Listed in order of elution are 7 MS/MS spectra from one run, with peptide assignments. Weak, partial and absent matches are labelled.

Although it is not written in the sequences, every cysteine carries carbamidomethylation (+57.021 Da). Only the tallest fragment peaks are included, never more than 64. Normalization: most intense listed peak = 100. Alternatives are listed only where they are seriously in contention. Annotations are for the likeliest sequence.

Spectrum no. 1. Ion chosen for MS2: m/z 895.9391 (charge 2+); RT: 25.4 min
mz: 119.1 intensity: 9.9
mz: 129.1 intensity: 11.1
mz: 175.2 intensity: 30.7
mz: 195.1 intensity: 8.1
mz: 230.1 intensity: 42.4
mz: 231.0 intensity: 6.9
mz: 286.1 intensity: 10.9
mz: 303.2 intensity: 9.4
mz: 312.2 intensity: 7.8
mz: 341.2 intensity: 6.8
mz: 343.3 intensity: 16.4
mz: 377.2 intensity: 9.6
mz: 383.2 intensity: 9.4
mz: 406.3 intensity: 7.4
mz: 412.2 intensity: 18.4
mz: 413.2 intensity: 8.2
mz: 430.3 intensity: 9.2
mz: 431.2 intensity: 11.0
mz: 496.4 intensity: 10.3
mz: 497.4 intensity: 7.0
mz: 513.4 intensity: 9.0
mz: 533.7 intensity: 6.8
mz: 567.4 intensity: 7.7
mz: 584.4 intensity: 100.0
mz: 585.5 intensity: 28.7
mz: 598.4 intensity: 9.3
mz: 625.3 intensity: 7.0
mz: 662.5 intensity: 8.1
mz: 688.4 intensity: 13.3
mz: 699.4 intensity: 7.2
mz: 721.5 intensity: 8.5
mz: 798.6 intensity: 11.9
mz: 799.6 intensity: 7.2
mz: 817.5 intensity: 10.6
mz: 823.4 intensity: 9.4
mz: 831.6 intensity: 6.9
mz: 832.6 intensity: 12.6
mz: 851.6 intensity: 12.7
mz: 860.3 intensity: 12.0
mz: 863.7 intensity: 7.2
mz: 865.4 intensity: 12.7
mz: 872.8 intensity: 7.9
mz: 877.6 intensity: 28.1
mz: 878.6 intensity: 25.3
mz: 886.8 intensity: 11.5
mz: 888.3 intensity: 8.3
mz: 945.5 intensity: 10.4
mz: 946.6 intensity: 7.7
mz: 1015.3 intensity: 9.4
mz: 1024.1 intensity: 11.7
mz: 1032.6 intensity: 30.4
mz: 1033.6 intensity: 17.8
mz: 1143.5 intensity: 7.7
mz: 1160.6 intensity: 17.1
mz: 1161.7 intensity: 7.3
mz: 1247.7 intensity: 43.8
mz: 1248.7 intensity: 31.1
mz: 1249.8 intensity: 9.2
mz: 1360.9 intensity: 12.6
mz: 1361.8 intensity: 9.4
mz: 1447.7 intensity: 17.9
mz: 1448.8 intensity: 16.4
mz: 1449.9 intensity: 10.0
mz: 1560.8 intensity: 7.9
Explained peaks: 175.2 is y(1); 303.2 is y(2); 431.2 is y(3); 688.4 is y(5); 817.5 is y(6); 945.5 is y(7); 1032.6 is y(8); 1160.6 is y(9); 1247.7 is y(10); 1360.9 is y(11); 1447.7 is y(12); 1560.8 is y(13); 230.1 is b(2); 343.3 is b(3); 430.3 is b(4); 1143.5 is y(9)-NH3; 412.2 is b(4)-H2O; 886.8 is prec-H2O^2+; 946.6 is y(7) isotope; 1033.6 is y(8) isotope; 1161.7 is y(9) isotope; 1248.7 is y(10) isotope; 1361.8 is y(11) isotope; 1448.8 is y(12) isotope
Top hit: TQLSLSQSQEQEQQR selected as M+1
Reliability: secure
Other contenders: none found

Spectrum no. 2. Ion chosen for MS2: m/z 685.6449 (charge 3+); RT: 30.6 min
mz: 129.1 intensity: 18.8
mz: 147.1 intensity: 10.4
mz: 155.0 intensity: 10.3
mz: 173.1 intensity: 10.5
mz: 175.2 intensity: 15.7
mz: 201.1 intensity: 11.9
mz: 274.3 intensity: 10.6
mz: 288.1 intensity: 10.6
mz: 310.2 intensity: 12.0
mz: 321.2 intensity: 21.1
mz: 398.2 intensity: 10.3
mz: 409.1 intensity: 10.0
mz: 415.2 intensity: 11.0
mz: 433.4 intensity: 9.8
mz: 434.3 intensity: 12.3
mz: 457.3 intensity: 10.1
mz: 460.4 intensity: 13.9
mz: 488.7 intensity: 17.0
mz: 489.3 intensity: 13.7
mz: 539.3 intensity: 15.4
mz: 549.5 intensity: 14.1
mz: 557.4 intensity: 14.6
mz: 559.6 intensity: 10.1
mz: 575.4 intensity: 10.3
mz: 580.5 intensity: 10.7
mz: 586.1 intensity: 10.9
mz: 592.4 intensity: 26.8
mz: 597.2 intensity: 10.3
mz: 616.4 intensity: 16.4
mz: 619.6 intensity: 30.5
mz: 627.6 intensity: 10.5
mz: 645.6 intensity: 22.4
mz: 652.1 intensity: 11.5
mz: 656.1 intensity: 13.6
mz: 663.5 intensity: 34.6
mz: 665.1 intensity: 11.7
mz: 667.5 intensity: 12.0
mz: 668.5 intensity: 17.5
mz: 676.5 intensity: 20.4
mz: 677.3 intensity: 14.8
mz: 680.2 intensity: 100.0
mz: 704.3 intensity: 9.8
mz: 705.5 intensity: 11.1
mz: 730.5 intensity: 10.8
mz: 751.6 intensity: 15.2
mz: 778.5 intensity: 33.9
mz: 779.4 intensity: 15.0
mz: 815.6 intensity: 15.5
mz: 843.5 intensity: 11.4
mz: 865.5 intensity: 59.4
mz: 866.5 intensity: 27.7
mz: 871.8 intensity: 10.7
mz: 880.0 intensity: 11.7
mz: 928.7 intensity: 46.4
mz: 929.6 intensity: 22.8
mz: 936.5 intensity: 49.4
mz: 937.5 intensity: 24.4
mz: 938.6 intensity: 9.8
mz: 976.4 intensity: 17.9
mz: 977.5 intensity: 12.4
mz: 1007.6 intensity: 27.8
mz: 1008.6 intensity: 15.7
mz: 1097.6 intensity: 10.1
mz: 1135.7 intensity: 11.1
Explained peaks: 147.1 is y(1); 321.2 is y(3); 434.3 is y(4); 592.4 is y(6); 663.5 is y(7); 778.5 is y(8); 865.5 is y(9); 433.4 is y(9)^2+; 936.5 is y(10); 1007.6 is y(11); 1135.7 is y(13); 173.1 is b(2); 704.3 is b(7); 976.4 is b(10); 274.3 is a(3); 575.4 is b(6) or y(6)-NH3; 779.4 is y(8) isotope; 866.5 is y(9) isotope; 937.5 is y(10) isotope; 977.5 is b(10) isotope; 1008.6 is y(11) isotope
Top hit: ATEDSAESQGAAASDASALSSK selected as M+1
Reliability: secure
Other contenders: none found

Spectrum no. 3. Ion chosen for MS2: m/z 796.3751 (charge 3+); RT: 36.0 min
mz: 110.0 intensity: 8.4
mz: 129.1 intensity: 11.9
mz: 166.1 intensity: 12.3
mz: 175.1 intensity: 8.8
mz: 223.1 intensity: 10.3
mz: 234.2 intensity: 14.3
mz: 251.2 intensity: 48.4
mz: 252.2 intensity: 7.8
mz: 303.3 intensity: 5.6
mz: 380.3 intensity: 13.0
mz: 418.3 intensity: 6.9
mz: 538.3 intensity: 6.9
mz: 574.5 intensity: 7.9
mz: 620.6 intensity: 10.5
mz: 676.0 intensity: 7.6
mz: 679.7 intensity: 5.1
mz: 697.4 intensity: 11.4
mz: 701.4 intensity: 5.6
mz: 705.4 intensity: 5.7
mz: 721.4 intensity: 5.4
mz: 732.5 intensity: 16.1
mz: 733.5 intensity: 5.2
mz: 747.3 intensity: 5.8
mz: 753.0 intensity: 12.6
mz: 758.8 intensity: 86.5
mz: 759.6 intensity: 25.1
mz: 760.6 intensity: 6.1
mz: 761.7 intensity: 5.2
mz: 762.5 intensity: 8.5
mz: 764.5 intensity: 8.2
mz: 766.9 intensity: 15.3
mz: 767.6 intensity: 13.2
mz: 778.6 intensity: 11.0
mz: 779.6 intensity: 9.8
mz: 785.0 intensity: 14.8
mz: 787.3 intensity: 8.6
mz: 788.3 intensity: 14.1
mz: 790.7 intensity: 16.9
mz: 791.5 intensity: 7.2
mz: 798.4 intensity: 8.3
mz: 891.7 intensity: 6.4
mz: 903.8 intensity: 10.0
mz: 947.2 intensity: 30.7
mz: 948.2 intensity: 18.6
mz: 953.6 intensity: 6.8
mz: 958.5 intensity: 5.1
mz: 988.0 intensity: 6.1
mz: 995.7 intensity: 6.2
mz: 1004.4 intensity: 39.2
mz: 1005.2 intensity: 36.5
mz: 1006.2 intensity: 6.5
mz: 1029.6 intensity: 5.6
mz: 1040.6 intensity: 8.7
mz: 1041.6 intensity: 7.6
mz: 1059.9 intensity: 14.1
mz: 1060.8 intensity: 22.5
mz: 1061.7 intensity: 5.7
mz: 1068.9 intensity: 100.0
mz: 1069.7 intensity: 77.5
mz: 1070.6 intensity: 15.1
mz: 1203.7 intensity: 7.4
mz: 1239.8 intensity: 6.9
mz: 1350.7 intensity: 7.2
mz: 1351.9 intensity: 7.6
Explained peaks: 175.1 is y(1); 538.3 is y(4); 701.4 is y(5); 958.5 is y(7); 1029.6 is y(8); 1239.8 is y(10); 620.6 is y(10)^2+; 766.9 is y(12)^2+; 903.8 is y(15)^2+; 947.2 is y(16)^2+; 1004.4 is y(17)^2+; 1068.9 is y(18)^2+; 758.8 is y(19)^3+; 251.2 is b(2); 380.3 is b(3); 1059.9 is y(18)-H2O^2+; 223.1 is a(2); 790.7 is prec-H2O^3+; 110.0 is immonium H
Top hit: LHEN[Deamidated]SASDRHPLAQEYFSER
Reliability: favoured
Other contenders: LHENSASDRHPLAQEYFSER selected as M+1 (outside chance)
The extra dalton could be deamidation or an isotope peak.

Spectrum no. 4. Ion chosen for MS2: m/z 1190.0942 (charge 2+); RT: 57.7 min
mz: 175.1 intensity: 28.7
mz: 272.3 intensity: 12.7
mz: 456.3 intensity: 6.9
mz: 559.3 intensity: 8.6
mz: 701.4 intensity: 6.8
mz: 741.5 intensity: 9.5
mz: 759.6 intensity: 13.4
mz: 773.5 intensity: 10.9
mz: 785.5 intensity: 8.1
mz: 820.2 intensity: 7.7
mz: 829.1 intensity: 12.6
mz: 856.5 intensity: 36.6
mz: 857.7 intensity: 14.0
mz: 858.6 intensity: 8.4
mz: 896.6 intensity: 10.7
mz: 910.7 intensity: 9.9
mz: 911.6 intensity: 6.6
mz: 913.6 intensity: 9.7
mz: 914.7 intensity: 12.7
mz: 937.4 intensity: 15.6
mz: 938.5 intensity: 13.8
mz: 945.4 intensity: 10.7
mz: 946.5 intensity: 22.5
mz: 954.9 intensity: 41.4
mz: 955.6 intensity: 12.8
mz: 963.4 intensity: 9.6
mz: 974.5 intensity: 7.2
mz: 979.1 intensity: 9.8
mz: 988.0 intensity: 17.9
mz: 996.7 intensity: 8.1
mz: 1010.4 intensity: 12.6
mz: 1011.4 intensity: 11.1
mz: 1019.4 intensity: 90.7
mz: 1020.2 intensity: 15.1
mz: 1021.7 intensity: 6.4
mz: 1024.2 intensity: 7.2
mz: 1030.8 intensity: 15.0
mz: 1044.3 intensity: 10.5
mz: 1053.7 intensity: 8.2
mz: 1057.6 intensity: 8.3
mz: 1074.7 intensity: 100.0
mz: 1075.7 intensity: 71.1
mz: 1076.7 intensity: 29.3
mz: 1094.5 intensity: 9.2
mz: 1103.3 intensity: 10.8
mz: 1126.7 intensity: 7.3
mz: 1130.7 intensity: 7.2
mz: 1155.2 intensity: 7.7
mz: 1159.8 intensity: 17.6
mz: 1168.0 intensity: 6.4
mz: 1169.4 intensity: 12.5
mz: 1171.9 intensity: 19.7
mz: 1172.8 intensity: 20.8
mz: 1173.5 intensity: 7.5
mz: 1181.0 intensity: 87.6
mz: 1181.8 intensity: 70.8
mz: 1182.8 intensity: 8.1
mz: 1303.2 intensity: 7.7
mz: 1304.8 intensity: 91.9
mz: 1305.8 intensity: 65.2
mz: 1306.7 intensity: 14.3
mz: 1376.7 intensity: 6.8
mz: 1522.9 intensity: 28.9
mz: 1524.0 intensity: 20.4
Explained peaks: 175.1 is y(1); 559.3 is y(5); 937.4 is y(8); 1074.7 is y(9); 1522.9 is y(13); 954.9 is y(16)^2+; 1019.4 is y(17)^2+; 741.5 is b(6); 856.5 is b(7); 913.6 is b(8); 1304.8 is b(11); 829.1 is b(14)^2+; 910.7 is b(15)^2+; 996.7 is b(17)^2+; 1057.6 is y(9)-NH3; 896.6 is b(8)-NH3; 1172.8 is y(10)-NH3 or b(10)-NH3; 1181.0 is prec-H2O^2+; 857.7 is b(7) isotope; 1075.7 is y(9) isotope; 1305.8 is b(11) isotope; 1524.0 is y(13) isotope
Top hit: LLDENRDGYIDHSQYATLVR selected as M+1
Reliability: secure
Other contenders: none found

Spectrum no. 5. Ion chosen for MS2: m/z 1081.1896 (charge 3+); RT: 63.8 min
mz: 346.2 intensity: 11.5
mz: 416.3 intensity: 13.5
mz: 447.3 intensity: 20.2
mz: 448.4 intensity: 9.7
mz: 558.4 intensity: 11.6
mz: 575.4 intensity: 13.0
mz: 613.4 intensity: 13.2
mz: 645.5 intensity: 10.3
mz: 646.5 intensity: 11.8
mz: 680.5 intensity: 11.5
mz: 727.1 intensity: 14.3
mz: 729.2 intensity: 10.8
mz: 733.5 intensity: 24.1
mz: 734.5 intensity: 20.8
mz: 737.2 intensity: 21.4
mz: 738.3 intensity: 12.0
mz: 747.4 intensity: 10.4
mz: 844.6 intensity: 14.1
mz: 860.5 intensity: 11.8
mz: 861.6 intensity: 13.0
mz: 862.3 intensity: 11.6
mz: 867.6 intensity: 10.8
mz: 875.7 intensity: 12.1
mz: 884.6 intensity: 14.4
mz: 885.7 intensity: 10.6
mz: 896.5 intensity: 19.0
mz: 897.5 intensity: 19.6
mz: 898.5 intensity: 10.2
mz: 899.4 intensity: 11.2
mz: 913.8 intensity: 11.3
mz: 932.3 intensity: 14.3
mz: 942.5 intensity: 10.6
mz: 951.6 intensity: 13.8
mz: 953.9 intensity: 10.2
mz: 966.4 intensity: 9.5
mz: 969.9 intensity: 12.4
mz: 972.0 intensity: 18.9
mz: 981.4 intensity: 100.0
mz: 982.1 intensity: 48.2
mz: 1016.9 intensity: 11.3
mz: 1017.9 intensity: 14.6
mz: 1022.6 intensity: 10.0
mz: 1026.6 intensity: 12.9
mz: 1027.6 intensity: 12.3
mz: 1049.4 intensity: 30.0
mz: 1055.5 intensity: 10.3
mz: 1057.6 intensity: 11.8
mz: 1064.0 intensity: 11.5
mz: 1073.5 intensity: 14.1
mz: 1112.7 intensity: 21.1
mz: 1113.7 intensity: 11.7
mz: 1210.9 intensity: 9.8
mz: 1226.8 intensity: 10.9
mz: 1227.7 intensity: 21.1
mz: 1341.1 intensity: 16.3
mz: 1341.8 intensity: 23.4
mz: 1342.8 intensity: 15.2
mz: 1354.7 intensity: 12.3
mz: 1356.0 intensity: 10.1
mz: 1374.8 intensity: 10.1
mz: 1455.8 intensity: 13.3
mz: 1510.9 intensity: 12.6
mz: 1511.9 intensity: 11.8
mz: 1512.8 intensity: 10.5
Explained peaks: 346.2 is y(3); 447.3 is y(4); 575.4 is y(5); 646.5 is y(6); 733.5 is y(7); 896.5 is y(8); 1112.7 is y(10); 1510.9 is y(14); 884.6 is y(17)^2+; 1341.8 is y(28)^2+; 558.4 is b(6); 645.5 is b(7); 860.5 is b(10); 1073.5 is b(13); 737.2 is b(17)^2+; 982.1 is y(19)-H2O^2+; 899.4 is b(11)-H2O; 1055.5 is b(13)-H2O or b(24)-H2O^2+; 1113.7 is y(10) isotope; 1511.9 is y(14) isotope
Top hit: LSASQASSGAGGVEGNVGSLGLNNSEYSAQTAQK selected as M+2
Reliability: probable
Other contenders: none found

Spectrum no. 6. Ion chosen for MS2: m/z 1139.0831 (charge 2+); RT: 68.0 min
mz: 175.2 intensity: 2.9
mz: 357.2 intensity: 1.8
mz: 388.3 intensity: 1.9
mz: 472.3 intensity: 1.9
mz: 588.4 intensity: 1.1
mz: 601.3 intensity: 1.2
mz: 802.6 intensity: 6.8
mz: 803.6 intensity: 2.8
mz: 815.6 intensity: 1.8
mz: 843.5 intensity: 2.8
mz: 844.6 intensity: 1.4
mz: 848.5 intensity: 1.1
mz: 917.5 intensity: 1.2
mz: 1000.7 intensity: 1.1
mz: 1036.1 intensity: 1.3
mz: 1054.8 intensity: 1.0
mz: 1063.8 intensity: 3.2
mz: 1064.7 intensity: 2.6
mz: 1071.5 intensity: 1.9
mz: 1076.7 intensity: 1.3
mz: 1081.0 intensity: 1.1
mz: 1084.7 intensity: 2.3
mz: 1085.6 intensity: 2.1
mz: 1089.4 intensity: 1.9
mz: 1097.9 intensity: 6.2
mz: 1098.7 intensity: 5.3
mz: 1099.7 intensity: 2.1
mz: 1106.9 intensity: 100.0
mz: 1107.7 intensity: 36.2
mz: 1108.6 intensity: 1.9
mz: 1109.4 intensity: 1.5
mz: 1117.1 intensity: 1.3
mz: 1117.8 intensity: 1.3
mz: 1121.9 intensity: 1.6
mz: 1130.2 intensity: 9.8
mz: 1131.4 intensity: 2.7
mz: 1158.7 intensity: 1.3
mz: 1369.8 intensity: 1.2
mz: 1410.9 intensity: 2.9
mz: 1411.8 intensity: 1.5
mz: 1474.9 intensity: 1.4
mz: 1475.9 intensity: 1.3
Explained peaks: 175.2 is y(1); 388.3 is y(3); 588.4 is y(5); 802.6 is y(7); 917.5 is y(8); 472.3 is b(4); 843.5 is b(7); 803.6 is y(7) isotope; 844.6 is b(7) isotope
Top hit: VTRDELEM[Oxidation]KLQDLTAENVR selected as M+1
Reliability: probable
Other contenders: none found

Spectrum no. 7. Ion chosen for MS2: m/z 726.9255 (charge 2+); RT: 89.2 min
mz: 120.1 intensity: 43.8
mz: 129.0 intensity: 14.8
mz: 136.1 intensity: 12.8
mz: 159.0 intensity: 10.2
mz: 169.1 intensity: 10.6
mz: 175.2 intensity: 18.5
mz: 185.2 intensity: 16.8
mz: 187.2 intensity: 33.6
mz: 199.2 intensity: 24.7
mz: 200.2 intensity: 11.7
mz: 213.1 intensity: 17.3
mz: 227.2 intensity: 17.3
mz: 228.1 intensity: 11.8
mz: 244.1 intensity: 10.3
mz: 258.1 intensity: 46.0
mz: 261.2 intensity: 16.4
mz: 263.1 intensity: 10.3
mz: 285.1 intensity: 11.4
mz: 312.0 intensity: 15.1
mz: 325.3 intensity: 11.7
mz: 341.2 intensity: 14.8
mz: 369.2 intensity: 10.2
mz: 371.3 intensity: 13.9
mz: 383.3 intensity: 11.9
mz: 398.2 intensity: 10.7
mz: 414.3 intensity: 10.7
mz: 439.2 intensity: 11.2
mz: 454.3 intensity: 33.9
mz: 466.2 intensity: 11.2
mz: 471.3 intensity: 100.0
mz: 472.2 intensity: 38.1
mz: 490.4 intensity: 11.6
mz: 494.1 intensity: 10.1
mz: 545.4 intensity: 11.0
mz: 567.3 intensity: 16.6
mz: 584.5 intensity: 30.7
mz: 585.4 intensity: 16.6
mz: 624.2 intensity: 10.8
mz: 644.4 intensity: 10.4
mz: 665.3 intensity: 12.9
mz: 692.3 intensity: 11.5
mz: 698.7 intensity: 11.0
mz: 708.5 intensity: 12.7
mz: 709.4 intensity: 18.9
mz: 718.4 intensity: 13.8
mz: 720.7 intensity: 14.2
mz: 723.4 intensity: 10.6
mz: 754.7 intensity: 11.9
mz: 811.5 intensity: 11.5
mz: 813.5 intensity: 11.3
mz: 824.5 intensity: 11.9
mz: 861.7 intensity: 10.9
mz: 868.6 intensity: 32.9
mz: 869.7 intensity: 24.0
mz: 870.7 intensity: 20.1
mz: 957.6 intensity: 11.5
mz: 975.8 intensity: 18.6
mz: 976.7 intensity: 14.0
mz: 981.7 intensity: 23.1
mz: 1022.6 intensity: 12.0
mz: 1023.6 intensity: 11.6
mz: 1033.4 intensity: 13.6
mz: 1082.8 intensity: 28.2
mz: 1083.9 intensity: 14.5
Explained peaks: 261.2 is y(2); 471.3 is y(4); 584.5 is y(5); 811.5 is y(7); 868.6 is y(8); 981.7 is y(9); 1082.8 is y(10); 187.2 is b(2); 258.1 is b(3); 371.3 is b(4); 585.4 is b(6); 169.1 is b(2)-H2O; 454.3 is b(5)-H2O; 567.3 is b(6)-H2O or y(5)-NH3; 1083.9 is y(10) isotope
Top hit: N[Deamidated]AALTIGNILPLNK
Reliability: secure
Other contenders: none found

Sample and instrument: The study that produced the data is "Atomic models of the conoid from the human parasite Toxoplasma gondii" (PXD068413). The sample is from Toxoplasma gondii. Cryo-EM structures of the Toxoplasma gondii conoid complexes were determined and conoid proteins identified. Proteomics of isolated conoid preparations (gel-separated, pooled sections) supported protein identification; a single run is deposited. enzyme=trypsin. MS used: Orbitrap Eclipse. Fragment tolerance: 0.5 m/z.